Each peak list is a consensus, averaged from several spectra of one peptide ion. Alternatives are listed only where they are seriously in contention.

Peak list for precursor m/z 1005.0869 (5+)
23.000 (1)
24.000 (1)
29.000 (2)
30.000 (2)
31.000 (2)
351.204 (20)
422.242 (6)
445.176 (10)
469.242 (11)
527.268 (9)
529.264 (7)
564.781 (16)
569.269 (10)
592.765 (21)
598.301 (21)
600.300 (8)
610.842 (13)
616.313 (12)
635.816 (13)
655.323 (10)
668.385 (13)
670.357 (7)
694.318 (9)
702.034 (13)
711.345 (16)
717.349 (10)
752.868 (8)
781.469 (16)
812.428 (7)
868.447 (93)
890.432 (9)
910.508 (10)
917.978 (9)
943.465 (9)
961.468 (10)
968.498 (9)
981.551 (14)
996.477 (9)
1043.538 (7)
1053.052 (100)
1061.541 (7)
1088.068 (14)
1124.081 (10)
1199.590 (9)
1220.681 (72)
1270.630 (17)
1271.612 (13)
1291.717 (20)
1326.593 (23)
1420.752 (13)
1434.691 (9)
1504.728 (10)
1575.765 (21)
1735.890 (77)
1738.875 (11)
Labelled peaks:
ion	m/z
y(6)	668.385
y(7) +I	781.469
y(8) +E	910.508
y(9) +A	981.551
y(12) +PAA	1220.681
y(12)(2+)	610.842
y(13) +A	1291.717
y(14) +E	1420.752
y(17) +PSM	1735.890
y(17)(2+)	868.447
y(18)(2+) +V	917.978
y(19)(2+) +T	968.498
y(21)(3+) +PA	702.034
y(22)(2+) +A	1088.068
b(6)	469.242
b(7) +F	616.313
b(9) +PV	812.428
b(10) +M	943.465
b(12) +QQ	1199.590
b(13) +A	1270.630
b(15) +YA	1504.728
b(16) +A	1575.765
y(21)-H2O(2+)	1043.538
b(7)-H2O	598.301
int(PSME)	445.176
int(PVMQQA)	655.323
b(13) 13C	1271.612
Peptide: AAPAASFPVMQQAYAAPMM[Oxidation]QQPAQSN[Deamidated]AAAPATVPSMEAPAAAEISGHIVR (uncertain, 45%); or AAPAASFPVMQQAYAAPM[Oxidation]MQQPAQSN[Deamidated]AAAPATVPSMEAPAAAEISGHIVR (uncertain, 40%)
Source protein: Biotin carboxyl carrier protein of acetyl-CoA carboxylase (accB, P0ABD8); Protein positions: 35-84; Species: Escherichia coli

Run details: The biological source of the sample is Escherichia coli. Precursors were fragmented using HCD.